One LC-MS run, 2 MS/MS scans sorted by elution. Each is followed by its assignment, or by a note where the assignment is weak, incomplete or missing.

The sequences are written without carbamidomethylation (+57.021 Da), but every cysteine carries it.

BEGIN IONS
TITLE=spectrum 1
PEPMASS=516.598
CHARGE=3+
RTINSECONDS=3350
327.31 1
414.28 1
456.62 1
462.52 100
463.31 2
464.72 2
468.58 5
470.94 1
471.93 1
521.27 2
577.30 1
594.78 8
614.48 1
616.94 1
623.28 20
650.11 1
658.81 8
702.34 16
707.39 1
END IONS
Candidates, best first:
  GSSAGFLTLHN(deam)AFPK	0.75
Annotated peaks:
462.52 → y4
464.72 → y8^2
468.58 → y13^3
521.27 → y9^2
594.78 → y10^2
623.28 → y11^2
658.81 → y12^2
702.34 → y13^2

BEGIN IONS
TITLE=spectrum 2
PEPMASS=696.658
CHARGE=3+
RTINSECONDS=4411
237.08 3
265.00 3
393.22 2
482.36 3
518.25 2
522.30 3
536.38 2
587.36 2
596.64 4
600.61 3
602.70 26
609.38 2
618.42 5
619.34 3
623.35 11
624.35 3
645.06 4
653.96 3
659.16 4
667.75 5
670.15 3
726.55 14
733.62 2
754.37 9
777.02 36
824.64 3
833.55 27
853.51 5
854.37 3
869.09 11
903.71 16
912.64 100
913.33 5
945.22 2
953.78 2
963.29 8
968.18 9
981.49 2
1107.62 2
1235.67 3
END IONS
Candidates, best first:
  YTSALTYDAVQVMTEAFR and a sodium ion in place of a proton (+21.982 Da), position not fixed by the fragments	0.90
Annotated peaks:
237.08 → a2
265.00 → b2
393.22 → y3
522.30 → y4
536.38 → b5
618.42 → b11^2
623.35 → y5
624.35 → y5 isotope
645.06 → y11^2
667.75 → b12^2
726.55 → y12^2
733.62 → b13^2
754.37 → y6
777.02 → y13^2
833.55 → y14^2
853.51 → y7
854.37 → y7 isotope
869.09 → y15^2
903.71 → y16-H2O^2
912.64 → y16^2
981.49 → y8
1107.62 → b10
1235.67 → b11

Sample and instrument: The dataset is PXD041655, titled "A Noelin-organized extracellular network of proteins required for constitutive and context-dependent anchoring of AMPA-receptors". The study's record names Mus musculus and Rattus norvegicus. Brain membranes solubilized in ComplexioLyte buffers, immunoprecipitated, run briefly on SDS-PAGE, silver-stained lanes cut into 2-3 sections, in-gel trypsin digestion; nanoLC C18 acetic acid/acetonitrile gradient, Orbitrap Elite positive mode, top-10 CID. Sample details: method: Orbitrap Elite, nanoLC-MS/MS, CID top-10, positive; genotype: wild type; treatment: affinity purification with anti-GluA1-4 antibody mix. Peptides were produced with trypsin as the protease. Method used for fragmentation: CID. Fragment tolerance: 0.5 m/z.